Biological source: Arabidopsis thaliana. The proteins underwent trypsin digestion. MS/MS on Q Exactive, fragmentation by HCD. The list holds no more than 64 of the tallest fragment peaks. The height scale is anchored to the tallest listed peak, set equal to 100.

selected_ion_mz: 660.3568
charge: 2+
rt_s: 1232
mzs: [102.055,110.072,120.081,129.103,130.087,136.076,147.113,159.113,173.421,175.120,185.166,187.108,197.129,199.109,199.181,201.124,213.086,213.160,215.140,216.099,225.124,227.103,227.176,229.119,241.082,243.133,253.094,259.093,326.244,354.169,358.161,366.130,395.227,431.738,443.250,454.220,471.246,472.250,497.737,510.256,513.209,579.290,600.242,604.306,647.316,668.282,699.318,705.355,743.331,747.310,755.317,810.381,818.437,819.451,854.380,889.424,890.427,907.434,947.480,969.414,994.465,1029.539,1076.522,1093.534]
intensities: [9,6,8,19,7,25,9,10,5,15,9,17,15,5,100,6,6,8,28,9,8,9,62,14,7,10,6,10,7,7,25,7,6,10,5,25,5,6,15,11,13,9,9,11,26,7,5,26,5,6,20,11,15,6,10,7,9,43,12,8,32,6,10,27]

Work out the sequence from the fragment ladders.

The uncharged mass of the precursor at m/z 660.3568 (2+) is 1318.699 Da.

The y-ion series, read from the C-terminus, with a start of 19.018 (water plus a proton):
y1 147.113: +128.095 = K
y3 395.227: +248.114 = a gap that could be F + T
y4 510.256: +115.029 = D
y5 647.316: +137.060 = H
y6 810.381: +163.065 = Y
y7 907.434: +97.053 = P
y8 994.465: +87.031 = S
y9 1093.534: +99.069 = V
From the final y ion to the full peptide (MH+): 226.17 = possibly L/I + L/I

The b series goes from the N-terminus, and its starting value is a proton (1.007):
b2 227.176: +226.169 = possibly L/I + L/I
b3 326.244: +99.068 = V

From these steps alone: <gap 226.169>VSPYHD<gap 248.114>K.

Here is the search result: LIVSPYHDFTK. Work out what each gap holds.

226.169 = LI (calculated 226.168)
248.114 = FT (calculated 248.116)
Whole peptide: calculated 1318.692 Da, measured 1318.699.

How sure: near certain, 99%
Fragment matches:
110.07 imm. H
120.08 imm. F
129.10 y1-H2O+
130.09 y1-NH3+
136.08 imm. Y
147.11 y1+
159.11 int. VS-CO
185.17 int. IV-CO
187.11 int. VS
199.18 a2+
213.16 int. IV
227.18 b2+
253.09 int. HD
326.24 b3+
395.23 y3+
454.22 y7++
497.74 y8++
510.26 y4+
513.21 int. PYHD
647.32 y5+
810.38 y6+
889.42 y7-H2O+
907.43 y7+
994.47 y8+
1093.53 y9+